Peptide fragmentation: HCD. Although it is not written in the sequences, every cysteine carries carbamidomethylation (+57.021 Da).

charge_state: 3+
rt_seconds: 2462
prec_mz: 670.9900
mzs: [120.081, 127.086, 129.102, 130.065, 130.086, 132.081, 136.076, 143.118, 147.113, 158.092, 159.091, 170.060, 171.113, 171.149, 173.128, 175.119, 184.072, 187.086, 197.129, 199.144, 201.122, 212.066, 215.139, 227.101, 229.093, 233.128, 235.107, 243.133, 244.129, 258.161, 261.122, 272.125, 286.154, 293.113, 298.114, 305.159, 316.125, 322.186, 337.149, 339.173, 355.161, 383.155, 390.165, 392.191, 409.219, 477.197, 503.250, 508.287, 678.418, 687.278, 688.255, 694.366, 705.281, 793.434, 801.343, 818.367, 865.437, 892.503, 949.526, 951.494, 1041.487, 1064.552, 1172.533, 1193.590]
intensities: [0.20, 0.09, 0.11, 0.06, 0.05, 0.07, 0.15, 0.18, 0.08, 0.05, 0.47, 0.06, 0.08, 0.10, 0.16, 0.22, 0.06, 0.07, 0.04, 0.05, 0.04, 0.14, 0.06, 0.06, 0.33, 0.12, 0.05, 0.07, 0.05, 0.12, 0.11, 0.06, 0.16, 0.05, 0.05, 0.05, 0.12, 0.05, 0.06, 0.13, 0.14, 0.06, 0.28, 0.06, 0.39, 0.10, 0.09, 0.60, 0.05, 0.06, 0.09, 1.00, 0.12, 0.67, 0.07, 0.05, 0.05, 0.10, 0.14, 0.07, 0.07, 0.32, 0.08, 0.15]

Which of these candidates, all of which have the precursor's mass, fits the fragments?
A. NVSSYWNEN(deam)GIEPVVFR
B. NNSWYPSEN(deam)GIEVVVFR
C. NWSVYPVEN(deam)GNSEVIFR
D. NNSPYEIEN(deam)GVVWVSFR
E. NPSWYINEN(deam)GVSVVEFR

D, NNSPYEIEN(deam)GVVWVSFR.

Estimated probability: 99%
Peak assignments:
- imm F, 120.081
- imm Y, 136.076
- y1-NH3, 158.092
- imm W, 159.091
- int. VV-CO, 171.149
- y1, 175.119
- int. VV, 199.144
- b2-NH3, 212.066
- int. EI-CO, 215.139
- b2, 229.093
- int. PY-CO, 233.128
- int. SF, 235.107
- int. EI, 243.133
- int. VW-CO, 258.161
- int. PY, 261.122
- int. N(deam)GV, 272.125
- int. VW, 286.154
- int. YE, 293.113
- b3-H2O, 298.114
- y2-NH3, 305.159
- b3, 316.125
- y2, 322.186
- y5-NH3^2, 339.173
- int. PYE, 390.165
- y3-NH3, 392.191
- y3, 409.219
- int. SPYE, 477.197
- int. PYEI, 503.250
- y4, 508.287
- b6-H2O, 687.278
- b6-NH3, 688.255
- y5, 694.366
- b6, 705.281
- y6, 793.434
- b7-NH3, 801.343
- b7, 818.367
- y7, 892.503
- y8, 949.526
- y9, 1064.552
- y10, 1193.590